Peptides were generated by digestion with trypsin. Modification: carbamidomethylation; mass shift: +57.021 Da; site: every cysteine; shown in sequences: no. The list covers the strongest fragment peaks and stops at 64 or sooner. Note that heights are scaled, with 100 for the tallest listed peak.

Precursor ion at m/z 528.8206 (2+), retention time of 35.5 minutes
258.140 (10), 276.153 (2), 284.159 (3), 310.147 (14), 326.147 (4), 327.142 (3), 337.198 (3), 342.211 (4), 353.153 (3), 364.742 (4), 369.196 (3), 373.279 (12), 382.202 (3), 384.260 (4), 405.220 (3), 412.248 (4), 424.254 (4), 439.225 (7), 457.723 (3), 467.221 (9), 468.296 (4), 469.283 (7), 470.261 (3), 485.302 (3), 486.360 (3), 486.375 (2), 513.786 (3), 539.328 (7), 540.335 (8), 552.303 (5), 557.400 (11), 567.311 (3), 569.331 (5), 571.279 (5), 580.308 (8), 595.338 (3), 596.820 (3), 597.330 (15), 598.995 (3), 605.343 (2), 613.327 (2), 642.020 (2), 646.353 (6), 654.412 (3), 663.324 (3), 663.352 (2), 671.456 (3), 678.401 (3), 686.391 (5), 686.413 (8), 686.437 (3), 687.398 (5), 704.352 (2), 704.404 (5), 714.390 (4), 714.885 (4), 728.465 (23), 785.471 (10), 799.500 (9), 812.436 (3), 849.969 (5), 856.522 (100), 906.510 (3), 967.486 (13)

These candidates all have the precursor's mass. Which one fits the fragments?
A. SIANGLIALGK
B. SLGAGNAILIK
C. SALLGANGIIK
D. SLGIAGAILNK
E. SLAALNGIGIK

B, sequence SLGAGNAILIK. Count of matched b and y ions: 3 for A, 11 for B, 2 for C, 5 for D and 2 for E.

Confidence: 99%
Assigned peaks: 856.52 y9; 728.47 y7; 373.28 y3; 557.40 y5; 258.14 b3; 799.50 y8; 571.28 b7; 364.74 y7++; 485.30 y10++; 486.36 y4; 671.46 y6; 654.41 y6-NH3